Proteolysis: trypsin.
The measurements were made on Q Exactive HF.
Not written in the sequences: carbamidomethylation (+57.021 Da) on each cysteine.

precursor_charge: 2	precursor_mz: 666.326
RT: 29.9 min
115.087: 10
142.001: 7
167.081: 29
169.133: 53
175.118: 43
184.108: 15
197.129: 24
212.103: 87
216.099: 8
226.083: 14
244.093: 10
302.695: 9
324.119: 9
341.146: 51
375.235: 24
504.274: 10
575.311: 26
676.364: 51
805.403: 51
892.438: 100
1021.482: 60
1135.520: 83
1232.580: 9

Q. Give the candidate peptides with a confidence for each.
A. {"VPNESETAETVR": "99%"}

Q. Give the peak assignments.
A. a2 at 169.13 | y1 at 175.12 | internal-PN-CO at 184.11 | b2 at 197.13 | internal-PN at 212.10 | internal-NE-CO at 216.10 | internal-NE-H2O at 226.08 | internal-NE at 244.09 | internal-PNE at 341.15 | y3 at 375.24 | y4 at 504.27 | y5 at 575.31 | y6 at 676.36 | y7 at 805.40 | y8 at 892.44 | y9 at 1021.48 | y10 at 1135.52 | y11 at 1232.58

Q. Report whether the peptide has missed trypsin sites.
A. No.